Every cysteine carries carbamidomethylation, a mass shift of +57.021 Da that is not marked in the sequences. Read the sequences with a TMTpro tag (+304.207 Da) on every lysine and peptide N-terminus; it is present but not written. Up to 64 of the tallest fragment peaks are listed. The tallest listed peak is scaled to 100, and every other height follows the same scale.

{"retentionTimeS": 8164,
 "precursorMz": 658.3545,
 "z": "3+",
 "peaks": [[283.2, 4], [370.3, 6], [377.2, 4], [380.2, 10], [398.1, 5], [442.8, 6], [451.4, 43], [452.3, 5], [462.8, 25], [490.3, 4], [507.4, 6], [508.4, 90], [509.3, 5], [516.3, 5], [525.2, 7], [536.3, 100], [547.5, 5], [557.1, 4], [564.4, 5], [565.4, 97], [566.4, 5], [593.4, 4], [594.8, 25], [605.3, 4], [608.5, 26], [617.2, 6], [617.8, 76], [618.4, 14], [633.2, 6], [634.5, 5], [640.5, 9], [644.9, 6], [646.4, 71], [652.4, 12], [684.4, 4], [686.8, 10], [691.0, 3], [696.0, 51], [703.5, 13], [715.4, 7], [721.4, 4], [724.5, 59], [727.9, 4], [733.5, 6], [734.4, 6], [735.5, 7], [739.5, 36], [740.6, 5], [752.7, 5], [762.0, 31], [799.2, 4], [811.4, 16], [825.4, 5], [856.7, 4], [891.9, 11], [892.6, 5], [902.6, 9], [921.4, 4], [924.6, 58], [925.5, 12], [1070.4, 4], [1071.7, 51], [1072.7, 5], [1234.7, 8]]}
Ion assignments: 283.2 -> y3^2, 370.3 -> y5^2, 451.4 -> y1, 452.3 -> y1 13C, 462.8 -> b5^2, 508.4 -> y2, 509.3 -> y2 13C, 525.2 -> y7^2, 536.3 -> b6^2, 547.5 -> y3-H2O, 565.4 -> y3, 566.4 -> y3 13C, 617.8 -> b7^2, 652.4 -> y4, 696.0 -> b9-H2O^2, 724.5 -> b10-H2O^2, 733.5 -> b10^2, 739.5 -> y5, 740.6 -> y5 13C, 762.0 -> b11^2, 811.4 -> b4, 902.6 -> y6, 924.6 -> b5, 925.5 -> b5 13C, 1071.7 -> b6, 1072.7 -> b6 13C, 1234.7 -> b7
Proposed peptide: DLYDIFYSSGGK (99%)
Elemental formula: C79[13C]14H139N15[15N]4O27; Theoretical neutral mass: 1972.0439 Da; Matched intensity: 72%; Source protein: Zinc finger protein 318 (ZNF318, Q5VUA4); Protein positions: 1567-1578; Protein's organism: Homo sapiens; Order not fixed by the main ion series: D1-D4

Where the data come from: The sample was taken from Homo sapiens. Sample details: strain: HEK293T; material: cell lysate, soluble fraction after heating; treatment: thermal gradient 42-62 °C (PISA); fraction: 2. The sample was digested using trypsin. Acquisition details: instrument Orbitrap Eclipse, fragmentation CID. Fragments were measured at unit resolution, so match them within 0.5 m/z.